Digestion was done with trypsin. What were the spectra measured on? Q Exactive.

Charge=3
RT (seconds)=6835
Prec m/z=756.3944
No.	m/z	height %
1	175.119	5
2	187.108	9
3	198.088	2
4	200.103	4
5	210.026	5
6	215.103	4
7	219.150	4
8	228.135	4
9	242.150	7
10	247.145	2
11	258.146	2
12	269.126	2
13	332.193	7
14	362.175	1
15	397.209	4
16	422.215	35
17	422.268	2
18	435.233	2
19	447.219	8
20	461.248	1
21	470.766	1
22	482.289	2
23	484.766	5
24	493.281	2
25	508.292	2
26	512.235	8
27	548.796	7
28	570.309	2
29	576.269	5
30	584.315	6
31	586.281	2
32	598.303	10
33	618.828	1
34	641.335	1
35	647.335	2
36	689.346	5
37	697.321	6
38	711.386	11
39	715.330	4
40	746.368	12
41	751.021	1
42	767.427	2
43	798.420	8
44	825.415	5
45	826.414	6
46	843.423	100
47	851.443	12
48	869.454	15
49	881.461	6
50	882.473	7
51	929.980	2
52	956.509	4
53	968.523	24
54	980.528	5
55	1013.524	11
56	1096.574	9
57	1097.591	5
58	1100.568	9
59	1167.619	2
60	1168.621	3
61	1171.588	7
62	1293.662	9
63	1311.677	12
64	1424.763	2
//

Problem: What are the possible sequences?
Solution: DVFVHISAVQASGLPGLEDGQK (near certain)

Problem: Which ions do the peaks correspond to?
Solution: y(3) 332.193; y(4) 447.219; y(5) 576.269; y(6) 689.346; y(7) 746.368; y(8) 843.423; y(8)++ 422.215; y(9) 956.509; y(10) 1013.524; y(11) 1100.568; y(12) 1171.588; b(2) 215.103; b(3) 362.175; b(4) 461.248; b(5) 598.303; b(6) 711.386; b(7) 798.420; b(8) 869.454; b(8)++ 435.233; b(9) 968.523; b(9)++ 484.766; b(10) 1096.574; b(10)++ 548.796; b(11) 1167.619; b(11)++ 584.315; b(13) 1311.677; b(14) 1424.763; y(2)-NH3 258.146; y(8)-H2O 825.415; y(13)-H2O++ 641.335; b(8)-H2O 851.443; b(12)-H2O++ 618.828; b(13)-H2O 1293.662; b(13)-H2O++ 647.335; a(2) 187.108; a(5) 570.309; internal QA 200.103; internal VF-CO 219.150; internal VQ 228.135; internal VF 247.145; internal PGLE 397.209; internal PGLED 512.235

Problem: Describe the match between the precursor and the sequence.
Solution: Calculation gives m/z 756.3937, hence an error of +0.9 ppm.

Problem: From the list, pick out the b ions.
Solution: b2, b3, b4, b5, b6, b7, b8, b9, b10, b11, b13 and b14.